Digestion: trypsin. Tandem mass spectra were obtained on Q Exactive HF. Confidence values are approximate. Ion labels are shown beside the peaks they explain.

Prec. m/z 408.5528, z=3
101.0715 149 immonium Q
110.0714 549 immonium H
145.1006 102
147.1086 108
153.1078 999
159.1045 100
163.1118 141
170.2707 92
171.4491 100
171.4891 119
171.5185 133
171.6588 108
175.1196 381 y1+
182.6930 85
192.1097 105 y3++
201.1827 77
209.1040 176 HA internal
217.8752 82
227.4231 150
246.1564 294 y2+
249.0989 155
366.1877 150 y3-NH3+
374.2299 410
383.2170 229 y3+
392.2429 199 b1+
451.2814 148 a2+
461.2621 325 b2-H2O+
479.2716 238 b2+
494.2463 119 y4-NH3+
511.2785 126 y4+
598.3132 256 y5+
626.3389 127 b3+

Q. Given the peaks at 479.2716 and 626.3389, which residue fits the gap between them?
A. Difference 147.0673, in line with phenylalanine (F) (residue mass 147.0684).

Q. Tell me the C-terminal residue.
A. Arginine, symbol R.

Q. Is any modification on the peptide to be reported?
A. Yes, it is modified: an iTRAQ 8-plex tag on the N-terminus.

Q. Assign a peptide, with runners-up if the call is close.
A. (itraq8)-SSFSQHAR (prob. 99%)

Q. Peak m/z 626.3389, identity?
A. You are looking at b3+ at m/z 626.3389, which corresponds to the first 3 residues (SSF), charge 1+.

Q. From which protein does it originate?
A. Prelamin-A/C (A0A8C2NHG0), residues 428 to 435 (not unique: other genes encoding it, 7).

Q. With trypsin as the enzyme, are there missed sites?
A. No site was missed.